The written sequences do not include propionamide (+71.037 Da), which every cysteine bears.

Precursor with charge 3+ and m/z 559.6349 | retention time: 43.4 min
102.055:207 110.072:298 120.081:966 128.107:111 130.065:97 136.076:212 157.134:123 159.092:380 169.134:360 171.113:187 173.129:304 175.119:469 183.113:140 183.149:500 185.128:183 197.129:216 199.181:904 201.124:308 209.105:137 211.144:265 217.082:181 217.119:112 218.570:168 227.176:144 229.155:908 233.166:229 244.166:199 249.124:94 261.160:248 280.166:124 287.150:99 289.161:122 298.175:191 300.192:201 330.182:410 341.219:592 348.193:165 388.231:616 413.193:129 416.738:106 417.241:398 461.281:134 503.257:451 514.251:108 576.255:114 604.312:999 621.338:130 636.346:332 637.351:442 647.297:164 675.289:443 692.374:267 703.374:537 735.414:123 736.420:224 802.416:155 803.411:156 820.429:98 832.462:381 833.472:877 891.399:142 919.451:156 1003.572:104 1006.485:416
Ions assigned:
y1 +R: 175.119
y2 +N: 289.161
y3 +V: 388.231
y4 +D: 503.257
y5 +T: 604.312
y6 +V: 703.374
y8 +SE: 919.451
y9 +S: 1006.485
b2 +VT: 201.124
b3 +F: 348.193
b4 +L: 461.281
b2-H2O: 183.113
b3-H2O: 330.182
a2: 173.129
PIS-H2O internal: 280.166
PIS internal: 298.175
PISSE internal: 514.251
E immonium: 102.055
F immonium: 120.081
Rank 1: VTFLPISSEVTDVNR, 99%
Formula: C74H121N19O25 | Intensity explained: 36% | Observed mass: 1675.883 Da

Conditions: Digest: trypsin. Acquisition instrument: Q Exactive.